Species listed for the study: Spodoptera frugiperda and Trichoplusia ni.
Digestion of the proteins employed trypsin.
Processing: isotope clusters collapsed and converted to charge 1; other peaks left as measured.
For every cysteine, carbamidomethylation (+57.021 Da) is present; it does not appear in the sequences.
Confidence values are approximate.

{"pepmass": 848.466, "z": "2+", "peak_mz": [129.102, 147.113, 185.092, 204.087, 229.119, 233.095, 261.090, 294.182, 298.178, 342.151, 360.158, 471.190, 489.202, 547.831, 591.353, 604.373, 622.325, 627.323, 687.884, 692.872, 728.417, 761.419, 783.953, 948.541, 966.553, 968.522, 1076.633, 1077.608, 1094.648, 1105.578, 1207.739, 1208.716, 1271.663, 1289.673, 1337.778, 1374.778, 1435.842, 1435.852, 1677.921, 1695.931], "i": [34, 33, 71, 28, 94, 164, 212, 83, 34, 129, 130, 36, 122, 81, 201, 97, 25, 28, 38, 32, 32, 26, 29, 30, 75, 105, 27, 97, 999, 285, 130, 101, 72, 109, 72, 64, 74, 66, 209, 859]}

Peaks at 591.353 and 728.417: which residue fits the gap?
Difference 137.064, in line with histidine (H) (residue mass 137.059).

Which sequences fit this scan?
* EMVELPLRHPSLFK [very strong, 99%]

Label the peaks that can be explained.
147.113 (y1+) | 294.182 (y2+) | 591.353 (y5+) | 728.417 (y6+) | 1094.648 (y9+) | 547.831 (y9++) | 1207.739 (y10+) | 604.373 (y10++) | 1435.842 (y12+) | 783.953 (y13++) | 261.090 (b2+) | 360.158 (b3+) | 489.202 (b4+) | 968.522 (b8+) | 1105.578 (b9+) | 1289.673 (b11+) | 129.102 (y1-H2O+) | 1076.633 (y9-H2O+) | 1077.608 (y9-NH3+) | 342.151 (b3-H2O+) | 471.190 (b4-H2O+) | 1271.663 (b11-H2O+) | 692.872 (b12-H2O++) | 233.095 (a2+) | 1695.931 (p+) | 185.092 (internal-PS) | 229.119 (internal-VE) | 298.178 (internal-PSL)